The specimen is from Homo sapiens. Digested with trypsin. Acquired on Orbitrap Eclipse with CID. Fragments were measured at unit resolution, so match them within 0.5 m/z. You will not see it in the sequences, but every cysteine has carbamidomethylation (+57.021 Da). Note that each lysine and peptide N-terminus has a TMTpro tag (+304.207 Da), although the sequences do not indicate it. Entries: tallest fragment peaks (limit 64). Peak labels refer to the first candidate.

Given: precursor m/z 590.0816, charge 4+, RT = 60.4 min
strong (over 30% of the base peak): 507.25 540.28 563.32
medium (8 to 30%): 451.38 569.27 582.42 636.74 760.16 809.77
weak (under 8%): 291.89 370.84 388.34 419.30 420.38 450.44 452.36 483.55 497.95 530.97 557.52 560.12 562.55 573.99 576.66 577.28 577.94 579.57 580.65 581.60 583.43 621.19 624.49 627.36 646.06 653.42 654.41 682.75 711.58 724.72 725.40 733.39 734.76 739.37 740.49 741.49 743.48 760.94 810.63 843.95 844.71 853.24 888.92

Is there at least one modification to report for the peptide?
No.

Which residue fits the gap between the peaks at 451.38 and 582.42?
The match is methionine (M): gap 131.04, residue mass 131.04.

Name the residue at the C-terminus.
Lysine [K].

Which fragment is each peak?
y1 at 451.38; y1 iso1 at 452.36; b12^3 at 507.25; b13^3 at 540.28; b14-H2O^3 at 563.32; b14^3 at 569.27; y2 at 582.42; y2 iso1 at 583.43; b16^3 at 636.74; y3 at 653.42; b11^2 at 724.72; y4 at 740.49; y4 iso1 at 741.49; b12^2 at 760.16; b13^2 at 809.77

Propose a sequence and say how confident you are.
CVVHIHTPAGAAVSAMK (prob. 0.99)

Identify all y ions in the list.
y1, y2, y3 and y4.

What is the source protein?
Alpha-adducin (ADD1, P35611), residues 236 to 252.

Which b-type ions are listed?
b11, b12, b13, b14 and b16.

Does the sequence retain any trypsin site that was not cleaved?
Zero.